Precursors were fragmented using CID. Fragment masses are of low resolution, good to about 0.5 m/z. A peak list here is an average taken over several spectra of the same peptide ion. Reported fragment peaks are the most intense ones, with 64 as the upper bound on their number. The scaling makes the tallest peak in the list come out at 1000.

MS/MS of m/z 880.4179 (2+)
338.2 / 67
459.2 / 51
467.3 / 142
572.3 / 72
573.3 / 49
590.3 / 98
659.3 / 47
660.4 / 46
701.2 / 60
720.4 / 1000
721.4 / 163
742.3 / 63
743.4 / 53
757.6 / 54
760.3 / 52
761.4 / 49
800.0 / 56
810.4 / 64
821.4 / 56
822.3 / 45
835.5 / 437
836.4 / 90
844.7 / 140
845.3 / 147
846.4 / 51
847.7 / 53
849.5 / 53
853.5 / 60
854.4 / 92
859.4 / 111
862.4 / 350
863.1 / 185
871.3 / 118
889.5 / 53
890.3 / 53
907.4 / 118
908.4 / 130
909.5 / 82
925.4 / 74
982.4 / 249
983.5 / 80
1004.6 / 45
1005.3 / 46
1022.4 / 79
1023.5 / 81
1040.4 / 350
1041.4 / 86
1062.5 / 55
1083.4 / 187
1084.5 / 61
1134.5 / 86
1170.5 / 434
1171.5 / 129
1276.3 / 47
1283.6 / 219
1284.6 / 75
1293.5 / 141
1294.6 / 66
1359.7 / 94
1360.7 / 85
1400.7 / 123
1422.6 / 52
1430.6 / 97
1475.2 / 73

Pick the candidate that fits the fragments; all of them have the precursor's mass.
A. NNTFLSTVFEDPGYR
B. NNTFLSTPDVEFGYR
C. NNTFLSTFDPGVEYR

The answer is C.

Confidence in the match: 99%
Fragment matches: 338.2 y2+, 459.2 b4-H2O+, 467.3 y3+, 572.3 b5-H2O+, 590.3 b5+, 659.3 b6-H2O+, 720.4 y6+, 721.4 y6+ isotope, 760.3 b7-H2O+, 835.5 y7+, 836.4 y7+ isotope, 871.3 p-H2O++, 907.4 b8-H2O+, 908.4 b8-NH3+, 909.5 b8-NH3+ isotope, 925.4 b8+, 982.4 y8+, 983.5 y8+ isotope, 1022.4 b9-H2O+, 1023.5 b9-NH3+, 1040.4 b9+, 1041.4 b9+ isotope, 1083.4 y9+, 1084.5 y9+ isotope, 1170.5 y10+, 1171.5 y10+ isotope, 1283.6 y11+, 1284.6 y11+ isotope, 1293.5 b12+, 1294.6 b12+ isotope, 1422.6 b13+, 1430.6 y12+